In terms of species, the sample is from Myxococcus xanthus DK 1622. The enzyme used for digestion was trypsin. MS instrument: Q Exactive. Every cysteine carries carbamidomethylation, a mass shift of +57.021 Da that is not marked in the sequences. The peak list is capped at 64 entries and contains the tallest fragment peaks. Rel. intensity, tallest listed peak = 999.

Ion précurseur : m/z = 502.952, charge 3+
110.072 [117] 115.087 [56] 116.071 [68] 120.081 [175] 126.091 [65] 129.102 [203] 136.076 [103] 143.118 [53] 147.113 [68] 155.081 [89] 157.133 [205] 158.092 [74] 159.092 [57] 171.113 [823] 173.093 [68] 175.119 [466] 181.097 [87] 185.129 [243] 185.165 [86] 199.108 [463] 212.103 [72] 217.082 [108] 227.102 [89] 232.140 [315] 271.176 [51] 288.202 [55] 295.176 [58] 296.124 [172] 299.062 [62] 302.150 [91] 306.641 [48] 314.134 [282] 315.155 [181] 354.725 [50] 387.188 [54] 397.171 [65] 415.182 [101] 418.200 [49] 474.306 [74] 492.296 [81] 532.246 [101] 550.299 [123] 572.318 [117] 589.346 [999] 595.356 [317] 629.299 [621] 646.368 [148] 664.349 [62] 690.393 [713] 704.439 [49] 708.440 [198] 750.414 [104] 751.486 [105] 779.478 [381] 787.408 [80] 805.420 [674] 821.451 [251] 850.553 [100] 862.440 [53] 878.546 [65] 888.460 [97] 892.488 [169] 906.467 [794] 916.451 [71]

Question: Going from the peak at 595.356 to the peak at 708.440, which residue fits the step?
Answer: Measured gap 113.084 versus residue mass 113.084: a match to leucine or isoleucine (L/I).

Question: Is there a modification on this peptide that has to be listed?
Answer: The answer is no.

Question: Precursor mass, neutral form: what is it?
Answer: Using (m/z − 1.00728) × 3, the mass is 1505.834 Da.

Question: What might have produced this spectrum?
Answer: RIPVELAVPNADGR (99%)

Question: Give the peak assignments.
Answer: y6 at 629.30; y1 at 175.12; b7 at 779.48; b5 at 595.36; y2 at 232.14; b6 at 708.44; y6^2 at 315.16; a7 at 751.49; y5 at 532.25; a8 at 850.55; y1-17 at 158.09; b8 at 878.55; b6^2 at 354.73; y4 at 418.20; y6-17^2 at 306.64
Likely co-fragmented peptide: IAASIFVER (2+), giving b2 at 185.13; y4 at 550.30; y6 at 750.41; y7 at 821.45; y8 at 892.49